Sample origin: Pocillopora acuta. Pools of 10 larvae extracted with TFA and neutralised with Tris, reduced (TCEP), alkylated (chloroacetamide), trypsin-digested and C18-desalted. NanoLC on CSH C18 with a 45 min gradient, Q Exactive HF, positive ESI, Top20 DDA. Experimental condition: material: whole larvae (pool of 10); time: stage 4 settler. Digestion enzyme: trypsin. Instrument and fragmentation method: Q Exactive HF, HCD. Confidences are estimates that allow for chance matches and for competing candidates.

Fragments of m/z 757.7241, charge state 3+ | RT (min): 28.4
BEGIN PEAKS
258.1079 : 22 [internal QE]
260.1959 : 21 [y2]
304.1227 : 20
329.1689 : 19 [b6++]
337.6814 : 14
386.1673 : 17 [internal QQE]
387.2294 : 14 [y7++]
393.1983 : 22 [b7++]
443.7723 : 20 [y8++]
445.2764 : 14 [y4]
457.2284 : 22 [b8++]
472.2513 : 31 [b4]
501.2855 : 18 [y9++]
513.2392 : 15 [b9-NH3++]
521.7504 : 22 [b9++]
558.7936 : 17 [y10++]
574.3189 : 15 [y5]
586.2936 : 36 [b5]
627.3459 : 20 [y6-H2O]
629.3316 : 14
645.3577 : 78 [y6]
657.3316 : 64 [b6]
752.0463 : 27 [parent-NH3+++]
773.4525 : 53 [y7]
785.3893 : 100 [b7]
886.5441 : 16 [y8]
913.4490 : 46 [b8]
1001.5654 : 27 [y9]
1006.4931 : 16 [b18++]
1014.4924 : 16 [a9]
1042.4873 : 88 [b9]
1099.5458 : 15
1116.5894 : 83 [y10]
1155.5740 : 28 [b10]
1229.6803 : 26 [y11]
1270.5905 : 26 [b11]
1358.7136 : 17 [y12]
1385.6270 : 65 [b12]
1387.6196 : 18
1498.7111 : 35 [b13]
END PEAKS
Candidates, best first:
- SRLDNAQQEIDDLKAENALK [very strong, 99%]
Modifications: none; Formula: C94H159N29O36; Cleavages seen: 14 of 19; Precursor neutral mass: 2270.150 Da